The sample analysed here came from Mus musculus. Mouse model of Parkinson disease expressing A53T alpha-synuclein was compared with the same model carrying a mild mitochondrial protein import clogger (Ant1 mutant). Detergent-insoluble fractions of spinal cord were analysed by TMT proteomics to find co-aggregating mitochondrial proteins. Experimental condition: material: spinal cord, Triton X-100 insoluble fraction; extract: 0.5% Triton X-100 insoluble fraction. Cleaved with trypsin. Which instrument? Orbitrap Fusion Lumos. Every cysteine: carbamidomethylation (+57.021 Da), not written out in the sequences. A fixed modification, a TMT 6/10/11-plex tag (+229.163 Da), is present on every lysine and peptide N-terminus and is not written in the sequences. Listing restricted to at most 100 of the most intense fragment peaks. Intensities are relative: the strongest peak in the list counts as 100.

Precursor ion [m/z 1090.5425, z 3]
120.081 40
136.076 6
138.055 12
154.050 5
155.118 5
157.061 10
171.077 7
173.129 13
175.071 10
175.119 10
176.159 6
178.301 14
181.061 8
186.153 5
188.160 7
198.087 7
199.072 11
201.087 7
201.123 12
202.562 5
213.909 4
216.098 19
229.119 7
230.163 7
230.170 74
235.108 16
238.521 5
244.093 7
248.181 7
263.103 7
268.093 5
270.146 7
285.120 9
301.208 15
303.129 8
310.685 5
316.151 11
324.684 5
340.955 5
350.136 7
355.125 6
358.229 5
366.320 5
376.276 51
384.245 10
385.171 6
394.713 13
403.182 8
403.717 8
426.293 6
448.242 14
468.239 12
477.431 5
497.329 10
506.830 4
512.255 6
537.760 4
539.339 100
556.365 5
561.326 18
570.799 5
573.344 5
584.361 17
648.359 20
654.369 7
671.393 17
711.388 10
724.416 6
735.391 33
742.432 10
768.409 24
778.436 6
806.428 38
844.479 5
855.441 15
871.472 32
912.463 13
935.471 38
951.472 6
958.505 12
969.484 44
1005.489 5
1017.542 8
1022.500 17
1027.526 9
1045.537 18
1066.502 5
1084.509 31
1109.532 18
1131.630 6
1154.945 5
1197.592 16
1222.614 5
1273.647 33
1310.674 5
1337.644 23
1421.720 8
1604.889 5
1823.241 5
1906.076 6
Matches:
- AM[Oxidation]LSSAESSLDFSQSSSLLNGGSGGDYK 99%
Modifications: oxidation on M2
Molecular formula: C132[13C]8H223N33[15N]2O52S
Calculated monoisotopic mass: 3268.5811 Da
Mass error: +7.5 ppm
Intensity explained: 72%
Bonds covered: 19 of 27
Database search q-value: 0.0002
Observed mass: 3268.606 Da
Peak assignments:
m/z 120.081: Imm-F
m/z 136.076: Imm-Y
m/z 157.061: SS-H2O internal
m/z 173.129: LS-CO internal
m/z 175.071: SS internal
m/z 198.087: SQ-H2O internal
m/z 201.087: AE internal
m/z 201.123: LS internal
m/z 216.098: SQ internal
m/z 229.119: LD internal
m/z 230.170: cleaved tag
m/z 235.108: FS internal
m/z 263.103: DF internal
m/z 285.120: SQS-H2O internal
m/z 301.208: b1+
m/z 303.129: SQS internal
m/z 316.151: SLD internal
m/z 350.136: DFS internal
m/z 376.276: y1+
m/z 384.245: b2-CH4SO+
m/z 403.182: SSLD internal
m/z 448.242: b2+
m/z 497.329: b3-CH4SO+
m/z 539.339: y2+
m/z 561.326: b3+
m/z 584.361: b4-CH4SO+
m/z 648.359: b4+
m/z 654.369: y3+
m/z 671.393: b5-CH4SO+
m/z 711.388: y4+
m/z 735.391: b5+
m/z 742.432: b6-CH4SO+
m/z 768.409: y5+
m/z 778.436: a6+
m/z 806.428: b6+
m/z 855.441: y6+
m/z 871.472: b7-CH4SO+
m/z 912.463: y7+
m/z 935.471: b7+
m/z 951.472: y8-H2O+
m/z 958.505: b8-CH4SO+
m/z 969.484: y8+
m/z 1022.500: b8+
m/z 1045.537: b9-CH4SO+
m/z 1066.502: y9-NH3+
m/z 1109.532: b9+
m/z 1222.614: b10+
m/z 1273.647: b11-CH4SO+
m/z 1337.644: b11+